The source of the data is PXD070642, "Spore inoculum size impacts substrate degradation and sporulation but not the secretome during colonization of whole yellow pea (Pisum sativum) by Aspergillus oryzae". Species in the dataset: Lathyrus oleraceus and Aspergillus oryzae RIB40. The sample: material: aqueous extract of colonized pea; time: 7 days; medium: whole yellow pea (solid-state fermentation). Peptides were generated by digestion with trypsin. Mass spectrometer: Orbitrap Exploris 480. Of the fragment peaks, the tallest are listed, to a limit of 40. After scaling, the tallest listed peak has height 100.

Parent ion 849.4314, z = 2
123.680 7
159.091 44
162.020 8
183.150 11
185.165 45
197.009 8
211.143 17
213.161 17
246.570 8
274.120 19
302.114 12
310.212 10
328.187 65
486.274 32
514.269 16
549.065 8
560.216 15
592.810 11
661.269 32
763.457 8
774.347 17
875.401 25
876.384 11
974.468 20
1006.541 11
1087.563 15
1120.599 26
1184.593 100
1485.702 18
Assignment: LVDWPIVTITHQEM(+15.99) [near certain, 98%]
Formula: C77H120N18O23S
Precursor mass error: -0.7 ppm
Intensity explained: 89%
Cleavages seen: 9 of 13
Protein match: DNA, SC005 (AO090005001484, Q2UPW2)
Location: 585-598
Species: Aspergillus oryzae
Precursor neutral mass: 1696.848 Da
Termini: one end was not made by the enzyme
Order not fixed by the main ion series: L1-V2, H11-M14
Explained peaks: 159.09: Imm-W | 183.15: int PI-CO | 185.17: a2 | 211.14: int PI | 213.16: b2 | 274.12: int DW-CO | 302.11: int DW | 310.21: int PIV | 328.19: b3 | 486.27: a4 | 514.27: b4 | 560.22: y4 | 592.81: y10++ | 661.27: y5 | 774.35: y6 | 875.40: y7 | 974.47: y8 | 1087.56: y9 | 1120.60: y10-CH4SO | 1184.59: y10 | 1485.70: y12